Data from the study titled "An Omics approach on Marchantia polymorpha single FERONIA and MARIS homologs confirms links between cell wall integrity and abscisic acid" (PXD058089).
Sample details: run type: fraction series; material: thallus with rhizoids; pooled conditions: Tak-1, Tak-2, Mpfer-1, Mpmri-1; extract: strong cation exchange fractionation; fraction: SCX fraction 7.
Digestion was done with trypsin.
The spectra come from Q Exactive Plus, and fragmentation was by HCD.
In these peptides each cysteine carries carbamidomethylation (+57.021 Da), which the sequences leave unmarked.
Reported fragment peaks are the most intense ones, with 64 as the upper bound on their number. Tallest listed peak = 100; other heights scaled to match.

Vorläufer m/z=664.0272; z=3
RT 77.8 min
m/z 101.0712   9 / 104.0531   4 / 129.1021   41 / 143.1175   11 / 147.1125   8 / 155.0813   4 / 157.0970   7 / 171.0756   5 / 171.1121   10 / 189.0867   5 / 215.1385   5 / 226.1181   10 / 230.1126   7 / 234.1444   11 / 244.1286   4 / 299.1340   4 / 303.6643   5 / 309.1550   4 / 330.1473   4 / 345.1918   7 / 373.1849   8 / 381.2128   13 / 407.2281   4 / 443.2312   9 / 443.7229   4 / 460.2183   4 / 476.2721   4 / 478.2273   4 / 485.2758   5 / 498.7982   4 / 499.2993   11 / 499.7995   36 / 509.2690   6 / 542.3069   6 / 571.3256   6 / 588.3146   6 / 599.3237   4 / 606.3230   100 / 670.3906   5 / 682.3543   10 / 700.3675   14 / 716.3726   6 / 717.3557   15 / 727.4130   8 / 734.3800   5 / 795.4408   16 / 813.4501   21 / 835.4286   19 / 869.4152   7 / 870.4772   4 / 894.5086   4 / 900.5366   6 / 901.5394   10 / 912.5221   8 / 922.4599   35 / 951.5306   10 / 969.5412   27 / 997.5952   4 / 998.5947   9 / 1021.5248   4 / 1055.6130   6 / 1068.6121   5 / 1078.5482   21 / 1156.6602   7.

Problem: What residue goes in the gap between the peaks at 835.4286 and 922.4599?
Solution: Subtraction gives 87.0313, which matches the residue mass of serine (S) (87.0320).

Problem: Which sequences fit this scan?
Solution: ELKPTMLVGVSTQPGAFSK
Confidence: 0.99

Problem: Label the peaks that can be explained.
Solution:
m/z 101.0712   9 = imm Q / 104.0531   4 = imm M / 129.1021   41 = y1-H2O / 143.1175   11 = ? / 147.1125   8 = y1 / 155.0813   4 = int. PG / 157.0970   7 = int. VG / 171.0756   5 = int. ST-H2O / 171.1121   10 = ? / 189.0867   5 = int. ST / 215.1385   5 = a2 / 226.1181   10 = int. QP / 230.1126   7 = int. TQ / 234.1444   11 = y2 / 244.1286   4 = int. GVS / 299.1340   4 = ? / 303.6643   5 = y6^2 / 309.1550   4 = ? / 330.1473   4 = int. PTM / 345.1918   7 = ? / 373.1849   8 = int. PGAF / 381.2128   13 = y3 / 407.2281   4 = b7^2 / 443.2312   9 = int. PTML / 443.7229   4 = ? / 460.2183   4 = int. PGAFS / 476.2721   4 = b9-H2O^2 / 478.2273   4 = ? / 485.2758   5 = b9^2 / 498.7982   4 = ? / 499.2993   11 = ? / 499.7995   36 = ? / 509.2690   6 = y5 / 542.3069   6 = ? / 571.3256   6 = ? / 588.3146   6 = y6-H2O / 599.3237   4 = int. PTMLVG / 606.3230   100 = y6 / 670.3906   5 = ? / 682.3543   10 = b6-H2O / 700.3675   14 = b6 / 716.3726   6 = y7-H2O / 717.3557   15 = y7-NH3 / 727.4130   8 = ? / 734.3800   5 = y7 / 795.4408   16 = b7-H2O / 813.4501   21 = b7 / 835.4286   19 = y8 / 869.4152   7 = ? / 870.4772   4 = ? / 894.5086   4 = b8-H2O / 900.5366   6 = ? / 901.5394   10 = ? / 912.5221   8 = b8 / 922.4599   35 = y9 / 951.5306   10 = b9-H2O / 969.5412   27 = b9 / 997.5952   4 = ? / 998.5947   9 = ? / 1021.5248   4 = y10 / 1055.6130   6 = ? / 1068.6121   5 = b10 / 1078.5482   21 = y11 / 1156.6602   7 = ?.

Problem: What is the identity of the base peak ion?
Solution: mz=606.3230; ion=y6; description=the last 6 residues (PGAFSK), charge 1+